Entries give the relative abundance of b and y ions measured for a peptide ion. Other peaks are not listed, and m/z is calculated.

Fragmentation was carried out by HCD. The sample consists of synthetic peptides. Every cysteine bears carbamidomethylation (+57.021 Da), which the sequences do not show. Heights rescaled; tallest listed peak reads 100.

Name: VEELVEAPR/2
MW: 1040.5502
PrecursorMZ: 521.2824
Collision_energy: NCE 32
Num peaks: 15
175.1190 4 y1
229.1183 68 b2
272.1717 11 y2
286.1635 3 y5^2
342.7056 1 y6^2
343.2088 31 y3
358.1609 33 b3
407.2269 1 y7^2
471.2449 10 b4
472.2514 62 y4
570.3134 1 b5
571.3198 70 y5
684.4039 50 y6
813.4465 100 y7
942.4891 25 y8

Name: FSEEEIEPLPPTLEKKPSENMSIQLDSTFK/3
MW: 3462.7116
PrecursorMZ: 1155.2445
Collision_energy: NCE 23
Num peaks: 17
364.1503 3 b3
482.2609 11 y4
493.1929 7 b4
622.2355 22 b5
735.3196 21 b6
862.9298 7 y15^2
864.3622 27 b7
926.9773 6 y16^2
934.4880 6 b16^2
961.4149 4 b8
991.4986 8 y17^2
1074.4990 18 b9
1195.6172 71 y21^2
1300.6857 100 y23^2
1365.2069 32 y24^2
1486.2703 4 y26^2
1596.7574 7 y14

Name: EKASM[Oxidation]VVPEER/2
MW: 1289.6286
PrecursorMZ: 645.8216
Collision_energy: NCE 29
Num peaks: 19
175.1190 10 y1
258.1448 10 b2
304.1616 28 y2
315.1663 2 y5^2
329.1819 25 b3
416.2140 4 b4
433.2041 4 y3
438.2182 1 y7^2
517.2527 1 y9^2
530.2569 100 y4
581.3002 16 y10^2
629.3253 35 y5
662.3178 5 b6
728.3937 26 y6
761.3862 13 b7
875.4291 10 y7
962.4612 35 y8
987.4816 7 b9
1033.4983 51 y9

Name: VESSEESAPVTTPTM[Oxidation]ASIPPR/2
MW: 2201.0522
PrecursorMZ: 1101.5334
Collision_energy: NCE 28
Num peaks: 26
175.1190 3 y1
229.1183 2 b2
272.1717 1 y2
316.1503 2 b3
369.2245 88 y3
482.3085 1 y4
532.2249 4 b5
569.3406 3 y5
640.3777 2 y6
661.2675 5 b6
692.3687 7 y13^2
748.2996 5 b7
819.3367 27 b8
985.5135 44 y9
987.4778 3 y19^2
1015.4578 8 b10
1086.5612 19 y10
1116.5055 2 b11
1187.6089 23 y11
1217.5532 4 b12
1286.6772 4 y12
1383.7301 100 y13
1454.7672 9 y14
1541.7992 6 y15
1670.8418 2 y16
1833.8423 1 b18

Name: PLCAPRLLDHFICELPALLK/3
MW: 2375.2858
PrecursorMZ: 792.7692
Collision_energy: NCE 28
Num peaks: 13
147.1128 42 y1
211.1441 58 b2
587.3135 80 b10^2
660.8477 100 b11^2
717.3897 61 b12^2
943.5281 76 y8
1002.5133 44 b17^2
1036.5608 55 b9
1056.6122 42 y9
1059.0554 55 b18^2
1083.5818 63 y18^2
1173.6198 38 b10
1203.6805 31 y10

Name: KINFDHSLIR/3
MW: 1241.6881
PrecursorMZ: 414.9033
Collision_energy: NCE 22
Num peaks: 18
175.1190 6 y1
242.1863 2 b2
288.2030 7 y2
313.1927 23 y5^2
370.7061 5 y6^2
378.1954 32 b6^2
401.2871 24 y3
421.7114 13 b7^2
444.2403 10 y7^2
478.2534 4 b8^2
488.3191 60 y4
501.2618 84 y8^2
557.8038 100 y9^2
618.3246 25 b5
625.3780 7 y5
740.4050 6 y6
755.3835 1 b6
887.4734 4 y7

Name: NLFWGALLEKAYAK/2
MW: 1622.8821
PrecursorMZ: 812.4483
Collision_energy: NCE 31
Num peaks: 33
147.1128 11 y1
218.1499 14 y2
228.1343 72 b2
375.2027 100 b3
381.2133 10 y3
452.2504 12 y4
468.2816 1 y8^2
503.8002 1 y9^2
532.3110 6 y10^2
561.2820 11 b4
580.3453 16 y5
618.3035 6 b5
622.3453 1 b11^2
625.3506 28 y11^2
689.3406 7 b6
698.8848 54 y12^2
703.8770 2 b12^2
709.3879 18 y6
739.3956 1 b13^2
755.4268 7 y13^2
802.4246 4 b7
822.4720 24 y7
915.5087 2 b8
935.5560 23 y8
1006.5931 17 y9
1044.5513 1 b9
1063.6146 91 y10
1172.6462 1 b10
1243.6833 5 b11
1249.6940 69 y11
1396.7623 27 y12
1406.7467 4 b12
1477.7838 2 b13

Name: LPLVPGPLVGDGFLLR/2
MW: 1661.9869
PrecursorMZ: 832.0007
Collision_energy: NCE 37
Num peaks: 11
175.1190 20 y1
211.1441 69 b2
324.2282 20 b3
605.3770 66 y5
620.8561 35 y12^2
777.4254 61 y7
876.4938 44 y8
989.5778 12 y9
1086.6306 18 y10
1143.6521 32 y11
1240.7048 100 y12

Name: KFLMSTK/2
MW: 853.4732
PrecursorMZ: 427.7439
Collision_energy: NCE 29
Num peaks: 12
147.1128 25 y1
248.1605 18 y2
276.1707 6 b2
304.1673 1 b5^2
335.1925 35 y3
389.2547 4 b3
466.2330 33 y4
520.2952 3 b4
579.3171 67 y5
607.3272 2 b5
708.3749 9 b6
726.3855 100 y6

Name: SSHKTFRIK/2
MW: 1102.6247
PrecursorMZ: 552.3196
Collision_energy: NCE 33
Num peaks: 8
147.1128 34 y1
312.1302 25 b3
440.2252 13 b4
465.2876 50 y7^2
508.8036 12 y8^2
563.3664 18 y4
664.4141 100 y5
792.5090 79 y6

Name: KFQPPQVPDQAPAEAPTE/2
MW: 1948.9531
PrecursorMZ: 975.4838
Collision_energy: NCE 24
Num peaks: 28
249.1081 6 y2
276.1707 2 b2
346.1609 100 y3
404.2292 21 b3
417.1980 26 y4
501.2820 2 b4
546.2406 3 y5
618.8222 2 b11^2
667.3486 1 b12^2
702.8671 2 b13^2
714.3304 29 y7
726.3933 5 b6
767.3884 8 b14^2
785.3676 6 y8
802.9070 25 b15^2
825.4617 38 b7
851.4334 4 b16^2
901.9572 4 b17^2
913.4261 2 y9
1037.5415 4 b9
1125.5059 20 y11
1165.6000 5 b10
1224.5742 2 y12
1236.6372 23 b11
1404.7271 2 b13
1533.7697 4 b14
1546.7384 3 y15
1604.8068 8 b15